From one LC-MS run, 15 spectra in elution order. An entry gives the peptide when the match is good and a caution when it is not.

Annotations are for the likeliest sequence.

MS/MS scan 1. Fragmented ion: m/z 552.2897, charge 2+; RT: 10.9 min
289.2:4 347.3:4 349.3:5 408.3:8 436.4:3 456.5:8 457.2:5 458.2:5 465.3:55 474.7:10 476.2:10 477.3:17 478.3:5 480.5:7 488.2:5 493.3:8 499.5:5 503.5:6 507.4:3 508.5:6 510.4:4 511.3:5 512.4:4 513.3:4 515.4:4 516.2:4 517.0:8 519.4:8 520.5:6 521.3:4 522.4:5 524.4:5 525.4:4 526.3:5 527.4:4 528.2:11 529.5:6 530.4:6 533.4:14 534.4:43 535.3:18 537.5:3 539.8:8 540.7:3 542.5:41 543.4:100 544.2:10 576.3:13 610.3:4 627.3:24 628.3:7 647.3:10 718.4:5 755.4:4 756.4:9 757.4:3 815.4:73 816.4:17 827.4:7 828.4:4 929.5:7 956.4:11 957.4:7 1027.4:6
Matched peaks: 349.3 y3, 477.3 y4, 576.3 y5, 647.3 y6, 718.4 y7, 815.4 y8, 408.3 y8(2+), 465.3 y9(2+), 289.2 b3, 457.2 b5, 528.2 b6, 627.3 b7, 755.4 b8, 511.3 b6-17, 610.3 b7-17, 543.4 precursor-18(2+), 478.3 y4 13C, 628.3 b7 13C, 816.4 y8 13C
Best match: SSNPAAVQTTK (firm, 99%)
Bonds covered: 7 of 10

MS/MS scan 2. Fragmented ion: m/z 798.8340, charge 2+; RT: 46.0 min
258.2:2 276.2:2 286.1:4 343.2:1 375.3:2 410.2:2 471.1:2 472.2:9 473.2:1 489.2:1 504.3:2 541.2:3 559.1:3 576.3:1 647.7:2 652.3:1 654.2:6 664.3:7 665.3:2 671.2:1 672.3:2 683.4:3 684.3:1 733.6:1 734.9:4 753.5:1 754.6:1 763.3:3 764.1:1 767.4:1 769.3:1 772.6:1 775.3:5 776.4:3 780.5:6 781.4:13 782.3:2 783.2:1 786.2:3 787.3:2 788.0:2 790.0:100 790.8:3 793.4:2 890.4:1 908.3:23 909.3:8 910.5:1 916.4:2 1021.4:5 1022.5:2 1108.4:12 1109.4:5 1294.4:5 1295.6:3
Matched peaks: 504.3 y4, 664.3 y5, 908.3 y7, 1021.4 y8, 1108.4 y9, 1294.4 y11, 647.7 y11(2+), 734.9 y12(2+), 775.3 y6-18, 286.1 b2-17, 472.2 b4-17, 559.1 b5-17, 672.3 b6-17, 786.2 b7-18, 790.0 precursor-18(2+), 473.2 b4-17 13C, 665.3 y5 13C, 909.3 y7 13C, 1022.5 y8 13C, 1109.4 y9 13C, 1295.6 y11 13C
Best match: QC(+71.04)GESIDEC(+57.02)EVTR (fair, 75%)

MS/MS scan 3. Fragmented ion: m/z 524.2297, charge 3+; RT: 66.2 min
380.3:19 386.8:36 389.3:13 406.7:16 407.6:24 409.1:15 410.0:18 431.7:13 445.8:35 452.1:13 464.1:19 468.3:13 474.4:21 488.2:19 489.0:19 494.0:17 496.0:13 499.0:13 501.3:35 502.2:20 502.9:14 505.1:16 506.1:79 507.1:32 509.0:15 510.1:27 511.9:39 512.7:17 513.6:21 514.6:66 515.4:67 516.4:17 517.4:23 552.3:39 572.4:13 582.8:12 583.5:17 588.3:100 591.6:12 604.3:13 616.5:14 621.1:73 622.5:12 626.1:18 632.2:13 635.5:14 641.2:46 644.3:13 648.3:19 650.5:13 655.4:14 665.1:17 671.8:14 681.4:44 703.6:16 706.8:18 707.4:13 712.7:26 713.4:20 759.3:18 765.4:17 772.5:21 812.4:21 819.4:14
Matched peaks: 389.3 y3, 552.3 y4, 681.4 y5, 812.4 y6, 515.4 b4, 644.3 b5, 759.3 b6, 380.3 b6(2+), 445.8 b7(2+), 648.3 b10(2+), 516.4 b4 13C
Best match: KDPC(+71.04)EDMEYLEK (fair, 70%)

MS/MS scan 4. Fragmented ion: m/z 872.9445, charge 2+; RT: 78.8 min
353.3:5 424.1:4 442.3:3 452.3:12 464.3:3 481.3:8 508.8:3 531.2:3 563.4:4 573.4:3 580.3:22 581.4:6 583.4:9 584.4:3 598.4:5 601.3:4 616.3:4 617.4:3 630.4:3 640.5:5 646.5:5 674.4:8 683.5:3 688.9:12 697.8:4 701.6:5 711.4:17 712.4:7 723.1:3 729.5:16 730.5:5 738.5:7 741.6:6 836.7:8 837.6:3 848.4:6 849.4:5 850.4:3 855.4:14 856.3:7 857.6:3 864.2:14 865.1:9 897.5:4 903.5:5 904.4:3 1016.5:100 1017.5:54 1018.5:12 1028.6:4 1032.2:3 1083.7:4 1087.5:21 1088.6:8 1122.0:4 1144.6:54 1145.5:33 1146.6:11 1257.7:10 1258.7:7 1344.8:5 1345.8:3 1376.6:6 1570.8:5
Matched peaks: 674.4 y7, 848.4 y8, 1016.5 y10, 508.8 y10(2+), 1087.5 y11, 1144.6 y12, 1257.7 y13, 1344.8 y14, 738.5 y15(2+), 601.3 b6, 729.5 b8, 897.5 b10, 1570.8 b17, 583.4 b6-18, 640.5 b7-18, 711.4 b8-18, 573.4 a6, 630.4 a7, 864.2 precursor-18(2+), 584.4 b6-18 13C, 730.5 b8 13C, 1017.5 y10 13C, 1088.6 y11 13C, 1145.5 y12 13C, 1258.7 y13 13C, 1345.8 y14 13C
Best match: LGVMSIGAPAC(+71.04)GSNAAVR (fair, 75%)

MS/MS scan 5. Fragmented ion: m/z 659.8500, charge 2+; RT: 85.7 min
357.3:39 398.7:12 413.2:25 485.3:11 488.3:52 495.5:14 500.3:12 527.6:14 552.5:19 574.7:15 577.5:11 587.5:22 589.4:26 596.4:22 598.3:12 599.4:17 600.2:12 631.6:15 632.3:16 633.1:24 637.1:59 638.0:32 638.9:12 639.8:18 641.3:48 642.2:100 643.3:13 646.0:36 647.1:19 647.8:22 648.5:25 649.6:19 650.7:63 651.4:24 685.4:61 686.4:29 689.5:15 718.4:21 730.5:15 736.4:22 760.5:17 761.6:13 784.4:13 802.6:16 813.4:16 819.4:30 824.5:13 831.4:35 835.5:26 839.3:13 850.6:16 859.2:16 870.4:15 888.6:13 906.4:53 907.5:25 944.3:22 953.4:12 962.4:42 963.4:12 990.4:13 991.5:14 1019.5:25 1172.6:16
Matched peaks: no assignments
Best match: none found

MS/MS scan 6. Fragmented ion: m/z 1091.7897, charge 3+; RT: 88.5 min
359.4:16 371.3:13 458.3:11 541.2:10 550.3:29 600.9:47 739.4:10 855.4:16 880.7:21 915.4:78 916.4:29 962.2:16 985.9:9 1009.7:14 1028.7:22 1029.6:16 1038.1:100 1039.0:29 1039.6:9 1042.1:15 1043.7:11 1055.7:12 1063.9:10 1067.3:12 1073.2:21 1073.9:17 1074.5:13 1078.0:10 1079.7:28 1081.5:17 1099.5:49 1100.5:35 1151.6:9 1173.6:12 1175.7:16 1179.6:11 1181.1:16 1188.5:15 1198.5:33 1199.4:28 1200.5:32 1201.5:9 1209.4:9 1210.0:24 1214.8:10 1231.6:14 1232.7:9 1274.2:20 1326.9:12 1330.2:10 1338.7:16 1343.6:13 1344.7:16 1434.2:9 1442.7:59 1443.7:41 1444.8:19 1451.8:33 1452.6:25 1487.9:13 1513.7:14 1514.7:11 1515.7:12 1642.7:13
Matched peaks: 915.4 y8, 458.3 y8(2+), 1099.5 y10, 550.3 y10(2+), 1200.5 y11, 600.9 y11(2+), 1515.7 y14, 880.7 y16(2+), 1038.1 y19(2+), 1209.4 y22(2+), 1274.2 y23(2+), 1338.7 y24(2+), 1451.8 y26(2+), 371.3 b4, 855.4 b8, 1198.5 b11, 1513.7 b14, 1642.7 b15, 1179.6 b22(2+), 1081.5 y10-18, 1442.7 b13 or y26-18(2+), 916.4 y8 13C, 1100.5 y10 13C, 1199.4 b11 13C, 1201.5 y11 13C, 1514.7 b14 13C
Best match: VEAAPEEEDNNPFAEDADETPSPSQEDSPR selected as M+1 (good, 85%)
Bonds covered: 11 of 29

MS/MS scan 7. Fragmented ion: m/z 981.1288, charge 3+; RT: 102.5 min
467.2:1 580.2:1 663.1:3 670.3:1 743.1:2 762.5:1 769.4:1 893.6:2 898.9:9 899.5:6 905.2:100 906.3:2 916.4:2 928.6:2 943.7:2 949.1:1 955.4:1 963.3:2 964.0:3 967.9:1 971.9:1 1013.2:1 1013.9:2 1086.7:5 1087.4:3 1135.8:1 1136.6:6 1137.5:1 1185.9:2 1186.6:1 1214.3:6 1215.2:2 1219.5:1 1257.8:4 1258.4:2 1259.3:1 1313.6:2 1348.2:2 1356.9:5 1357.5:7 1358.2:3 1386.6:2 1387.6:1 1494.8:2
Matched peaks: 663.1 y12(2+), 898.9 y16(2+), 1086.7 y19(2+), 1214.3 y22(2+), 1257.8 y23(2+), 1356.9 y25(2+), 905.2 y25(3+)
Best match: IDPTSGVVFVENC(+57.02)PTPGAGSC(+57.02)IDYEKK selected as M+1 (good, 85%)
Bonds covered: 6 of 26

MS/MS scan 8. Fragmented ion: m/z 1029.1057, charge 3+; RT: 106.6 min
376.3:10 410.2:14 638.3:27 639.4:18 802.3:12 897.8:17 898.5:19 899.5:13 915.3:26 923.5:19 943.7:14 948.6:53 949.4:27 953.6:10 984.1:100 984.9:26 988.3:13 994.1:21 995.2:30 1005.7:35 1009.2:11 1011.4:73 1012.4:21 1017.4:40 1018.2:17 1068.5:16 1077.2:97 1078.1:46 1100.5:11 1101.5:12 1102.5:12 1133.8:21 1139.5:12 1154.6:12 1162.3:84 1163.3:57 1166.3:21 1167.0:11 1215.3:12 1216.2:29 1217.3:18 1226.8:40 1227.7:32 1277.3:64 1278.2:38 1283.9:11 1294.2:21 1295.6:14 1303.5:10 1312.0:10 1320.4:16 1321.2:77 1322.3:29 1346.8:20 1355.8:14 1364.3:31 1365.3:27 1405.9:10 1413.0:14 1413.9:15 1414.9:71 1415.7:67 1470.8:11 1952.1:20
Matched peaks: 376.3 y3, 638.3 y5, 923.5 y7, 897.8 y14(2+), 948.6 y15(2+), 984.1 y16(2+), 1077.2 y17(2+), 1133.8 y18(2+), 1162.3 y19(2+), 1226.8 y20(2+), 1277.3 y21(2+), 1320.4 y22(2+), 1364.3 y23(2+), 1414.9 y24(2+), 943.7 y24(3+), 1355.8 b23(2+), 1413.0 b24(2+), 802.3 b8-18, 915.3 b9-18, 1101.5 b10-18, 1102.5 b10-17, 1009.2 b18-18(2+), 1346.8 b23-18(2+)
Best match: EQTSSTEGLWATC(+57.02)HGTQC(+57.02)QWVFDN(+0.98)NK (fair, 75%); EQTSSTEGLWATC(+57.02)HGTQC(+57.02)QWVFDNN(+0.98)K (speculative, 25%)
The fragments leave the site open.

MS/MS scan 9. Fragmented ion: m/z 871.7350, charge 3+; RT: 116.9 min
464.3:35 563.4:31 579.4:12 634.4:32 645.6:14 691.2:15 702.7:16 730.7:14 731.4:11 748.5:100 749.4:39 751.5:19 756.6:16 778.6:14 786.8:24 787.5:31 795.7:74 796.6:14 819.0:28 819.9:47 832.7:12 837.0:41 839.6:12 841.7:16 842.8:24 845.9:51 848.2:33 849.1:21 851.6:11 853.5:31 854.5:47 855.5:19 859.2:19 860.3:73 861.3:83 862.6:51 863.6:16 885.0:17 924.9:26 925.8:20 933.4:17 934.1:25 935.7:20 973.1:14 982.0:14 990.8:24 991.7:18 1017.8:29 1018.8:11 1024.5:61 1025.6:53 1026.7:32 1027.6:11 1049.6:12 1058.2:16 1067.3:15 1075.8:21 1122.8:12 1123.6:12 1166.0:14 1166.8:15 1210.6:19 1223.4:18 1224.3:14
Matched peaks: no assignments
Best match: no peptide assigned

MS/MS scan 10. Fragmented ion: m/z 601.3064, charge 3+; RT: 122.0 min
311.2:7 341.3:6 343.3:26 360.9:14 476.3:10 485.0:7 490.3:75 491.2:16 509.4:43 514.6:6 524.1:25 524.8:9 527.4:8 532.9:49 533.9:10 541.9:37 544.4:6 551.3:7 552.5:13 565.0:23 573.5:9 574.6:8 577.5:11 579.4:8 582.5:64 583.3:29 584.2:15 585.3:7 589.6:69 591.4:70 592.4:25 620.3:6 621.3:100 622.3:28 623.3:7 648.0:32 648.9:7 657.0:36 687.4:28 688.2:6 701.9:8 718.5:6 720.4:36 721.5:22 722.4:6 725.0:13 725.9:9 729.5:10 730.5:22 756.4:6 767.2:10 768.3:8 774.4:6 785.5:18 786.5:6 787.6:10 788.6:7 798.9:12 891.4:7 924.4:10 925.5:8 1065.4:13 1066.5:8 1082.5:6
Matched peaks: 343.3 y3, 490.3 y4, 621.3 y5, 720.4 y6, 360.9 y6(2+), 509.4 y9(2+), 551.3 b5, 785.5 b7, 1082.5 b10, 541.9 b10(2+), 591.4 b11(2+), 657.0 b12(2+), 730.5 b13(2+), 620.3 b6-18, 476.3 b9-18(2+), 532.9 b10-18(2+), 648.0 b12-18(2+), 582.5 y10(2+) or b11-18(2+), 491.2 y4 13C, 622.3 y5 13C, 721.5 y6 13C, 786.5 b7 13C
Best match: QN(+0.98)GIHSFPSLVMFPAR (good, 85%); Q(+0.98)NGIHSFPSLVMFPAR (speculative, 5%)
The fragments leave the site open.
Bonds covered: 6 of 15

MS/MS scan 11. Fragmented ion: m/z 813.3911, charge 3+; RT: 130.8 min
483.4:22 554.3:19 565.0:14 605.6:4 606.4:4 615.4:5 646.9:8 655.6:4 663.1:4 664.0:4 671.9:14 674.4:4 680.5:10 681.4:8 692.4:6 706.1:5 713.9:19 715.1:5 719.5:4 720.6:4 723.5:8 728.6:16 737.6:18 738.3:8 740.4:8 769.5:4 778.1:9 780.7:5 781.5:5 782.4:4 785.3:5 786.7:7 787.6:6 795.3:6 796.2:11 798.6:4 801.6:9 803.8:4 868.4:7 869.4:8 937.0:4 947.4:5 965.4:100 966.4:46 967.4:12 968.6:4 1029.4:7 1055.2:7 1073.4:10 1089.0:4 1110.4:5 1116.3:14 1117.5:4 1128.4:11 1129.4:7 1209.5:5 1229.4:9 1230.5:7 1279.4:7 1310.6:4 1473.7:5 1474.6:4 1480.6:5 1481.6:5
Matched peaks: 868.4 y8, 1128.4 y10, 565.0 y10(2+), 1229.4 y11, 615.4 y11(2+), 671.9 y12(2+), 692.4 b6, 1209.5 b10, 1310.6 b11, 1089.0 b19(2+), 1110.4 y10-18, 483.4 b8(2+) or y9(2+), 737.6 y13(2+) or b12(2+), 965.4 y9 or b8, 1129.4 y10 13C, 1230.5 y11 13C
Best match: YKDTLAC(+57.02)LMITYPSTN(+0.98)GVFDK (good, 85%)
Bonds covered: 6 of 20

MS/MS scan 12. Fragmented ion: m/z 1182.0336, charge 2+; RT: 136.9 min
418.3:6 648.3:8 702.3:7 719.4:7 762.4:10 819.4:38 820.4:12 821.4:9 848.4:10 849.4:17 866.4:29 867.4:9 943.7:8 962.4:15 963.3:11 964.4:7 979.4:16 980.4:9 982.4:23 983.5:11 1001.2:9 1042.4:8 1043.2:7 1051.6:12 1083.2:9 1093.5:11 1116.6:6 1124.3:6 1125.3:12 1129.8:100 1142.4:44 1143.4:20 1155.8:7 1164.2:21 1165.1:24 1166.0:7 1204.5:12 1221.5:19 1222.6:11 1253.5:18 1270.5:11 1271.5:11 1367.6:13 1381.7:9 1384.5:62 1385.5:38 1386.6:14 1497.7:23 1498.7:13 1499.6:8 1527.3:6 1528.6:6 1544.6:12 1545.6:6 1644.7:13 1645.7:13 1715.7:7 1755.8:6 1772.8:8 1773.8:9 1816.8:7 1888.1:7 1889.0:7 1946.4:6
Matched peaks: 418.3 y4, 648.3 y6, 762.4 y7, 819.4 y8, 982.4 y9, 1142.4 y10, 1270.5 y11, 1384.5 y12, 1497.7 y13, 1644.7 y14, 1772.8 y15, 1001.2 y17(2+), 1051.6 y18(2+), 719.4 b6, 866.4 b7, 979.4 b8, 1093.5 b9, 1221.5 b10, 1381.7 b11, 1544.6 b12, 1715.7 b14, 1816.8 b15, 1124.3 y10-18, 1253.5 y11-17, 1367.6 y12-17, 1755.8 y15-17, 1042.4 y18-18(2+), 702.3 b6-17, 848.4 b7-18, 849.4 b7-17, 962.4 b8-17, 1204.5 b10-17, 1125.3 y10-17 or y19(2+), 820.4 y8 13C, 867.4 b7 13C, 963.3 b8-17 13C, 980.4 b8 13C, 983.5 y9 13C, 1143.4 y10 13C, 1222.6 b10 13C, 1271.5 y11 13C, 1385.5 y12 13C, 1498.7 y13 13C, 1545.6 b12 13C, 1645.7 y14 13C, 1773.8 y15 13C
Best match: (+57.02)-GFTLDQFINQC(+57.02)YGNTEDVGK (speculative, 35%)

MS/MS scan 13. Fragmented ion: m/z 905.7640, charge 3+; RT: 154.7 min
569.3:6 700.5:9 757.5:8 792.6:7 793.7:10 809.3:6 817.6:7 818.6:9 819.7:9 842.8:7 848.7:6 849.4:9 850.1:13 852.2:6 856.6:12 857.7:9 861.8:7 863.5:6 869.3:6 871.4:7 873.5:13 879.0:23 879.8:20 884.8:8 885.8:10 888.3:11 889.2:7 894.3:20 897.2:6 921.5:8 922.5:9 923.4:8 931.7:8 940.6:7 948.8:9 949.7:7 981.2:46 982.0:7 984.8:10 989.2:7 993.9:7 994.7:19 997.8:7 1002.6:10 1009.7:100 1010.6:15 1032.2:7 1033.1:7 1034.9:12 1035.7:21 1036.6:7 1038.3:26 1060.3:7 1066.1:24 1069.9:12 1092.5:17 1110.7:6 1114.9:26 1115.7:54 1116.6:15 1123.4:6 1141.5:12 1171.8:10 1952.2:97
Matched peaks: 849.4 y15(2+), 884.8 y16(2+), 948.8 y17(2+), 984.8 y18(2+), 1034.9 y19(2+), 1114.9 y20(2+), 1171.8 y21(2+), 1092.5 b21(2+), 819.7 y22(3+) or b8
Best match: ATSNIC(+57.02)TAQALLAN(+0.98)MSAMYAVYHGR (tentative, 60%)

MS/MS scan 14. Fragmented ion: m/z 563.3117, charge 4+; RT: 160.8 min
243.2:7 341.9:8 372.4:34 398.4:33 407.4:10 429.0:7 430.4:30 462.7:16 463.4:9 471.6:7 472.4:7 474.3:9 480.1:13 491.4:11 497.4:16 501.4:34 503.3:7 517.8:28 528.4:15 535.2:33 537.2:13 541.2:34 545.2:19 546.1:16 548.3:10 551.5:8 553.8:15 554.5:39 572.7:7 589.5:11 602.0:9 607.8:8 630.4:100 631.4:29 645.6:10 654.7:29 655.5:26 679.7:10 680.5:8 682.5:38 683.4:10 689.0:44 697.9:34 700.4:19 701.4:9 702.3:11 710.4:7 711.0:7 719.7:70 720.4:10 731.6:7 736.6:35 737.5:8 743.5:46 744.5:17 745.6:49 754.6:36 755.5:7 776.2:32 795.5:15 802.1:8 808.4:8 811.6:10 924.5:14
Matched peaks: 430.4 y4, 501.4 y5, 630.4 y6, 743.5 y7, 372.4 y7(2+), 429.0 y8(2+), 472.4 y9(2+), 553.8 y10(2+), 589.5 y11(2+), 719.7 y13(2+), 776.2 y14(2+), 700.4 b6, 407.4 b7(2+), 537.2 b9(2+), 572.7 b10(2+), 697.9 b12(2+), 754.6 b13(2+), 710.4 y13-18(2+), 795.5 b7-18, 924.5 b8-18, 689.0 b12-18(2+), 745.6 b13-18(2+), 802.1 b14-18(2+), 654.7 b11(2+) or y12(2+), 631.4 y6 13C, 701.4 b6 13C, 744.5 y7 13C
Best match: EIKDTLIEMAYSLIEAGLIK (firm, 99%)
Bonds covered: 10 of 19

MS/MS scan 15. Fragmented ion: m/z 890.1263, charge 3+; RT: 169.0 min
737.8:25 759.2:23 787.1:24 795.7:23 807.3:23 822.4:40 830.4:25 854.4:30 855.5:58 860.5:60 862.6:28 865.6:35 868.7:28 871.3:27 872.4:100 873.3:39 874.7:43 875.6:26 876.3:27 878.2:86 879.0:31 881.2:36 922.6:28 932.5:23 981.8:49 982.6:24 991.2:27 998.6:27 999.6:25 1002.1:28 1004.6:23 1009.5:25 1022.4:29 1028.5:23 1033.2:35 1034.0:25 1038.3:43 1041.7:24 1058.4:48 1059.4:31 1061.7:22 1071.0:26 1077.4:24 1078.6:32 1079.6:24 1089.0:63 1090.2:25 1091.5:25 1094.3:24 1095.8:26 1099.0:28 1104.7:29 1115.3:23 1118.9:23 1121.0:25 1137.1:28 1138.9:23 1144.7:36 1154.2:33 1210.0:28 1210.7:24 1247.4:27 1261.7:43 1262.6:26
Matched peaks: 876.3 y8, 1078.6 y10, 1077.4 b9, 1261.7 b11, 932.5 b17(2+), 981.8 b18(2+), 1089.0 b20(2+), 1144.7 b21-18(2+), 1079.6 y10 13C, 1262.6 b11 13C
Best match: NVFFVDELIALN(+0.98)TISDAVLTELC(+57.02)A (tentative, 40%); NVFFVDELIALNTISDAVLTELC(+57.02)A selected as M+1 (speculative, 15%)
The 1 Da shift has two readings: isotope or deamidation.

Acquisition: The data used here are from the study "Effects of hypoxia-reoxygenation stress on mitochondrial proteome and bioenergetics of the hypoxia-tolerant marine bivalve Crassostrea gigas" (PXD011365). Sampled organism(s): Magallana gigas. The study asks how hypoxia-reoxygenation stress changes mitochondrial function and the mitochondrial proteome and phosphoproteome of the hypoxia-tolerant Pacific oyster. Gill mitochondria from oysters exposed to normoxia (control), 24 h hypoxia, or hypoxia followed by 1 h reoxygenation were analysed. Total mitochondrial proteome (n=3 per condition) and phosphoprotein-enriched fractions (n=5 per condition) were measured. The sample: material: gill mitochondria; extract: phosphoprotein-enriched mitochondrial proteins. Proteolytic enzyme: trypsin. Note that fragmentation was by CID. Fragments were measured at unit resolution, so match them within 0.5 m/z.